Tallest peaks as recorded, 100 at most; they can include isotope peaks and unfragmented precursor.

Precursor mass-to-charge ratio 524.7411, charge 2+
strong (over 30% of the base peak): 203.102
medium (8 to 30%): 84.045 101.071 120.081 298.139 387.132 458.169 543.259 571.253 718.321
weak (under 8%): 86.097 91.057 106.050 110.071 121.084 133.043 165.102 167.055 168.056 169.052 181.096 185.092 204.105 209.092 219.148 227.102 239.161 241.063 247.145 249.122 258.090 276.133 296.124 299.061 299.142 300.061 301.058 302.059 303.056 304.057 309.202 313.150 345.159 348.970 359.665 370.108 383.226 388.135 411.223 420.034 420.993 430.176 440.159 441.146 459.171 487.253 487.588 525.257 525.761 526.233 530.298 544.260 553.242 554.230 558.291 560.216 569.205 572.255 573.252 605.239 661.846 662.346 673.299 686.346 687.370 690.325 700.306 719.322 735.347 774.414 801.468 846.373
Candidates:
1. C[Carbamidomethyl]PEAIFQPS: tentative
2. C[Carbamidomethyl]PEALFQPS: tentative
Mass alone cannot separate the I and L versions.
Matched peaks, taking the likeliest candidate: y2+ 203.102, Imm-F 120.081, b5+ 571.253, b4+ 458.169, Imm-Q 101.071, b3+ 387.132, Imm-E-H2O 84.045, b6+ 718.321, int. PEA 298.139, a5+ 543.259, Imm-L/I 86.097, y2-H2O+ 185.092, y2+ M+1 204.105, int. PEAI 411.223, b5+ M+1 572.255, y1+ 106.050, b2+ 258.090, int. PE-H2O 209.092, int. FQ 276.133, a6+ 690.325, b4+ M+1 459.171, int. PE 227.102, b6+ M+1 719.322, b4-H2O+ 440.159, a4+ 430.176, b5-H2O+ 553.242, b7+ 846.373, y3-H2O+ 313.150, b3+ M+1 388.135, int. PEAIF 558.291, b6-H2O+ 700.306, a5+ M+1 544.260, Imm-F M+1 121.084, b5+ M+2 573.252, int. PEAIFQ 686.346, int. PEA M+1 299.142, a1+ 133.043

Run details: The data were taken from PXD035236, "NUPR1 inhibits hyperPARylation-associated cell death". Organism of origin: Homo sapiens. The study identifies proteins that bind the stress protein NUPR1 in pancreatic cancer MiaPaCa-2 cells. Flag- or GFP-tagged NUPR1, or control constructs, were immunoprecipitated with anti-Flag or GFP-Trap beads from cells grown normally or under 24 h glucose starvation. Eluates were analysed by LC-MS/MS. Proteolysis was carried out with trypsin. Acquired on Q Exactive Plus with HCD.